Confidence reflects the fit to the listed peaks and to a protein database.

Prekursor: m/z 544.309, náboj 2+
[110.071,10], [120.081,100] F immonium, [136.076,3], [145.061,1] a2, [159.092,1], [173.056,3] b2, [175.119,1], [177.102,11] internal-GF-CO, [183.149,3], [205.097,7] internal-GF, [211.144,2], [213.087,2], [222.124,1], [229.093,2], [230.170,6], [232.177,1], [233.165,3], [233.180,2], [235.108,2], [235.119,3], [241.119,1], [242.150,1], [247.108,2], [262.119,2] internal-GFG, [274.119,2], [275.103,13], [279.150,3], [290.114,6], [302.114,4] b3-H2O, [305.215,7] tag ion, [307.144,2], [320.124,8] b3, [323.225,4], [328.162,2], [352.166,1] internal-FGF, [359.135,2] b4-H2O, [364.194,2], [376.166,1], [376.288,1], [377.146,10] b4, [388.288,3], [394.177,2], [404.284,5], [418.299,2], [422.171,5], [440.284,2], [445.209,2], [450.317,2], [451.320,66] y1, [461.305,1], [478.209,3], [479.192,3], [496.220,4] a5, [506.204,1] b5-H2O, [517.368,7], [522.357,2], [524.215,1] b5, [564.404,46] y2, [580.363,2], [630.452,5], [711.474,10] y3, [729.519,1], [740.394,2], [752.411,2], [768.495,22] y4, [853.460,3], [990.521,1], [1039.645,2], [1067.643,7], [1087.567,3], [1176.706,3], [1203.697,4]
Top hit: DGFGFIK(tmtpro), probable
Modified residues: a TMTpro tag on K7
Molecular formula: C46[13C]7H79N9[15N]2O13
Intensity explained: 66%
Bond coverage: 5 of 6
Observed mass: 1086.603 Da
Order not shown by the fragments: D1-G2

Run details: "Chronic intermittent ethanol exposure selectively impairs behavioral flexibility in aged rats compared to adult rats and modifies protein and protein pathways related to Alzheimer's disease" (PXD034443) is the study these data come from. The sample was obtained from Rattus norvegicus. Conditions of this sample: material: hippocampus; time: young adult (8 weeks old at start); tmt mix: ethanol gavage and water gavage rats; fraction: 2. Cleaved with trypsin. Spectra were acquired on Q Exactive HF.